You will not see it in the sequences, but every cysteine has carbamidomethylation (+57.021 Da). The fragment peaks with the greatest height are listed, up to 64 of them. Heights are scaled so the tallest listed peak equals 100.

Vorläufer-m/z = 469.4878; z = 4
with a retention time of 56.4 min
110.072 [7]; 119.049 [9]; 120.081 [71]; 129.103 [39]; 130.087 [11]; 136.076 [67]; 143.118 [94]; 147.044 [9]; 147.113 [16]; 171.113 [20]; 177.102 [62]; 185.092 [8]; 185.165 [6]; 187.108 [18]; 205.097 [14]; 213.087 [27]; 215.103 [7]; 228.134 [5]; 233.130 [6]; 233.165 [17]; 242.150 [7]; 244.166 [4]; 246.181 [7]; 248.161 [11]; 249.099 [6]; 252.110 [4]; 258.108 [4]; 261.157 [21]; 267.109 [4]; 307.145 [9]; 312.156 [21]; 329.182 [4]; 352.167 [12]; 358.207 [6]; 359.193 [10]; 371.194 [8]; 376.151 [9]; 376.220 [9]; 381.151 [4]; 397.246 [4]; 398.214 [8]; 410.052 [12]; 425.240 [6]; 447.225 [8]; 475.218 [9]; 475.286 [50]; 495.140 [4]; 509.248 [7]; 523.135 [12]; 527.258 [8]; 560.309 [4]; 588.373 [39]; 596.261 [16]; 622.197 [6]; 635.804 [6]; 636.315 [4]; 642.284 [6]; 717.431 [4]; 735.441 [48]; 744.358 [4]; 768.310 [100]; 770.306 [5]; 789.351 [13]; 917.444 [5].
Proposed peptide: YPDVIQELKFDEHNK, 0.99
Modifications: none; Formula: C85H127N21O27; Precursor mass error: +0.6 ppm; Bonds covered: 9 of 14; From protein: Metal transporter CNNM4 (CNNM4, Q6P4Q7); Protein positions: 581-595; Neutral mass: 1873.922 Da
Peak labels: 120.08 is F immonium | 136.08 is Y immonium | 129.10 is y1-H2O | 312.16 is internal PDV | 261.16 is y2 | 147.11 is y1 | 789.35 is y6 | 130.09 is y1-NH3 | 376.15 is b3 | 475.22 is b4 | 398.21 is y3 | 527.26 is y4 | 371.19 is internal IQE | 447.23 is a4 | 509.25 is y4-H2O | 110.07 is H immonium | 642.28 is y5 | 425.24 is internal PDVI | 233.13 is a2 | 635.80 is y10-NH3²⁺ | 917.44 is y7 | 381.15 is internal EHN

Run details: The origin of the sample is Homo sapiens. Digestion was done with trypsin. MS2 fragmentation method: HCD.